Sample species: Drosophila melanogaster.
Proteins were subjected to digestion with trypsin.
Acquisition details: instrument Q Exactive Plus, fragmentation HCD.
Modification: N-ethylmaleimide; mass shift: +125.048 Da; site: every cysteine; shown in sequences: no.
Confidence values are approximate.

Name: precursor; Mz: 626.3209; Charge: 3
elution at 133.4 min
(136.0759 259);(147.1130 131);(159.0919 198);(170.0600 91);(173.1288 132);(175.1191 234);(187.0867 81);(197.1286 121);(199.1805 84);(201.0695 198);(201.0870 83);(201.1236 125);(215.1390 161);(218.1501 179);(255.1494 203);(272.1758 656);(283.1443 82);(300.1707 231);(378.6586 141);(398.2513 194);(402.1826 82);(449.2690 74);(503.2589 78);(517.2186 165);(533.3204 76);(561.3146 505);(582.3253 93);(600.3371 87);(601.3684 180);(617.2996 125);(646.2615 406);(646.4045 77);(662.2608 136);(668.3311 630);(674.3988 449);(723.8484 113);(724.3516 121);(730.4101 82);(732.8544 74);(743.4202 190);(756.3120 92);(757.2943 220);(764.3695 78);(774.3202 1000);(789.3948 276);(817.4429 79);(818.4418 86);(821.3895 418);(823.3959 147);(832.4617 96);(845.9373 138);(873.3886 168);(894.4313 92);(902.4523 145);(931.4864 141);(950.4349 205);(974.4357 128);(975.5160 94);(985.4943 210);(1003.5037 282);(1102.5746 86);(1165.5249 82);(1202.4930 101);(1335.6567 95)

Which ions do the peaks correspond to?
272.18	a2
668.33	y13++
789.39	y15++
300.17	b2
159.09	imm(W)
218.15	y2
823.40	y8
845.94	y16++
147.11	y1
201.12	y2-NH3
724.35	y14-H2O++ isotope
723.85	y14-H2O++
1335.66	y13
894.43	y9
503.26	y10-NH3++
732.85	y14++

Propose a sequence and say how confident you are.
1) WILEPTDKAFAQGSDAK, almost certain, 99%

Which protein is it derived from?
Cell adhesion molecule Dscam1 (Dscam1, Q0E9H9), residues 717 to 733; number of other genes with the same peptide: 1.